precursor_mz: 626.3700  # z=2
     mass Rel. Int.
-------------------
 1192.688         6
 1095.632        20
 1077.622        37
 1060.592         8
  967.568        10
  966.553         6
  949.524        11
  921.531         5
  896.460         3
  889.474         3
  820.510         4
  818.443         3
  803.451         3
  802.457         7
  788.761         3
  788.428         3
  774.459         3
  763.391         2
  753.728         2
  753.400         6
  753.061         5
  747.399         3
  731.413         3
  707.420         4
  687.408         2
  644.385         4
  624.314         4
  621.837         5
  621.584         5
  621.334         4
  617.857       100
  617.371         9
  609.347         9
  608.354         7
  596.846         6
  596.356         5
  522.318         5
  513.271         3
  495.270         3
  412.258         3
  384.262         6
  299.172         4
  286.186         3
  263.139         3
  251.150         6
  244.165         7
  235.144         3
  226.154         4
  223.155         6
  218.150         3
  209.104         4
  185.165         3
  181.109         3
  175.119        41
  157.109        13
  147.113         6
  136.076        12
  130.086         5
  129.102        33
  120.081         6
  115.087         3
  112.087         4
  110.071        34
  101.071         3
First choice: RQFLVSAFKR - 0.99
PTMs: none
Elemental formula: C58H94N18O13
Explained intensity: 55%
Bonds covered: 9 of 9
From protein: Uncharacterized protein (Amuc_0126, B2ULS6)
Taxon: Akkermansia muciniphila
Identified fragments: y1 = 175.12 | y5 = 608.35 | y6 = 707.42 | y7 = 820.51 | y8 = 967.57 | y9 = 1095.63 | b5 = 644.39 | b6 = 731.41 | b7 = 802.46 | b8 = 949.52 | b9 = 1077.62 | y1-H2O = 157.11 | y2-NH3 = 286.19 | b9-NH3 = 1060.59 | a7 = 774.46 | a8 = 921.53 | parent-H2O(2+) = 617.37 | parent-NH3(2+) = 617.86 | imm Q = 101.07 | imm R-NH3 = 112.09 | imm F = 120.08

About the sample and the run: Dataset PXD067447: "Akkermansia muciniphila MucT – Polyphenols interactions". Source organism: Akkermansia muciniphila ATCC BAA-835. Experimental condition: strain: MucT (ATCC BAA-835); material: cells; medium: basal medium; treatment: vehicle control; time: 21 h. Proteins were digested with trypsin. The measurements used Orbitrap Exploris 480 as the mass spectrometer and HCD for fragmentation.